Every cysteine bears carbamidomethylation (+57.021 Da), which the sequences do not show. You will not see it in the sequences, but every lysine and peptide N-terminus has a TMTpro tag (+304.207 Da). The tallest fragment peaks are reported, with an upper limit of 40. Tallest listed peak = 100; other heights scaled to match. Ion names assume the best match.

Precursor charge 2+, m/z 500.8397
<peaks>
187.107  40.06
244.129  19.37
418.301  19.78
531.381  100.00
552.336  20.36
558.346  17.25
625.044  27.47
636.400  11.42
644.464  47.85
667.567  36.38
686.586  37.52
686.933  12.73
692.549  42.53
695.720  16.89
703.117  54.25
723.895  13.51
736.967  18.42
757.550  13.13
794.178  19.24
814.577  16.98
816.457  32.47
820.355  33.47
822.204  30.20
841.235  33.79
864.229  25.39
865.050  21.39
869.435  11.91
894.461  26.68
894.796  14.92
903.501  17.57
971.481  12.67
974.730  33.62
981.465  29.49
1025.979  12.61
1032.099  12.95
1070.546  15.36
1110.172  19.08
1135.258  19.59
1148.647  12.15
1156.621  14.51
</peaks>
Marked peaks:
- 187.107: y2 +AP
- 244.129: y3 +G
- 418.301: b1 +L
- 531.381: b2 +L
- 644.464: b3 +L
- 757.550: b4 +L
- 814.577: b5 +G
Peptide call: LLLLGAP, 0.30; alternatively LILIGAP, 0.30; alternatively LLLIGAP, 0.30

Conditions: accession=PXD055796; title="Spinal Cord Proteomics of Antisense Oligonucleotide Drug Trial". The biological source of the sample is Homo sapiens. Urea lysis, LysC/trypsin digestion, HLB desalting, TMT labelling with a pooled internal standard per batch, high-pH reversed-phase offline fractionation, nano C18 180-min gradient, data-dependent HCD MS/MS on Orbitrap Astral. Conditions of this sample: run type: fraction series; material: spinal cord tissue; extract: high-pH reversed-phase peptide fraction; fraction: 58. Proteins were digested with trypsin. MS2 spectra: HCD, acquired on Orbitrap Astral.